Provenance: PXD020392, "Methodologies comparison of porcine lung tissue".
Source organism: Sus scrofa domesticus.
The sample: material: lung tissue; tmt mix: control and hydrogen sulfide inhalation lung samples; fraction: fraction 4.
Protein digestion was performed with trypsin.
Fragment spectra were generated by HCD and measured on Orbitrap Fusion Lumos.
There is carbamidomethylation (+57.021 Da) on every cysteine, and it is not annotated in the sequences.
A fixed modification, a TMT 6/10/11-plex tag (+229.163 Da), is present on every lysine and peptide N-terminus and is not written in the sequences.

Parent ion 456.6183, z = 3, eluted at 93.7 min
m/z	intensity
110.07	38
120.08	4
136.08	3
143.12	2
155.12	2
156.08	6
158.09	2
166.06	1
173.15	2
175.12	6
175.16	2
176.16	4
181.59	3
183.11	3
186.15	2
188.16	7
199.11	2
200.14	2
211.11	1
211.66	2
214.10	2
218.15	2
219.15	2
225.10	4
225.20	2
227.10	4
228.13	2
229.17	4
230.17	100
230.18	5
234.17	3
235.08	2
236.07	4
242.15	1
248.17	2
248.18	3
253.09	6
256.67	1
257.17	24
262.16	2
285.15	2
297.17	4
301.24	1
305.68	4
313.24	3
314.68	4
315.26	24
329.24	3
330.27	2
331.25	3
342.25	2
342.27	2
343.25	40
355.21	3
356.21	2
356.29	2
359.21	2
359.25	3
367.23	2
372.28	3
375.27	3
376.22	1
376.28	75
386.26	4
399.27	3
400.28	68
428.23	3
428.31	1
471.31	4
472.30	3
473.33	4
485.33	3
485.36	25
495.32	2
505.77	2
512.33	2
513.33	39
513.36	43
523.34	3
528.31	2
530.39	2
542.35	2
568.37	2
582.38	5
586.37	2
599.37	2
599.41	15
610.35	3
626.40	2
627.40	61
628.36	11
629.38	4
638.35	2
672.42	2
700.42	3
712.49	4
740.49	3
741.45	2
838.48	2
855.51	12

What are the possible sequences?
LGLNLDHK
Estimated probability: 0.99
Runners-up: none

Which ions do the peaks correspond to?
y1 (376.28), y2 (513.33), y2++ (257.17), y3 (628.36), y3++ (314.68), y4 (741.45), b1 (343.25), b2 (400.28), b3 (513.36), b4 (627.40), b5 (740.49), b6 (855.51), y1-NH3 (359.25), y2-H2O (495.32), y3-H2O (610.35), y3-H2O++ (305.68), b6-NH3 (838.48), a1 (315.26), a2 (372.28), a3 (485.36), a4 (599.41), a5 (712.49), LN-CO internal (200.14), DH-CO internal (225.10), LN internal (228.13), DH internal (253.09), GLN internal (285.15), imm(H) (110.07), tag ion (230.17)

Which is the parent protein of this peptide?
procollagen-lysine 5-dioxygenase (PLOD3, A0A8D0LU91), residues 214 to 221; number of other genes with the same peptide: 3.

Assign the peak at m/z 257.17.
You are looking at y2++ at m/z 257.17, which corresponds to the last 2 residues (HK), charge 2+.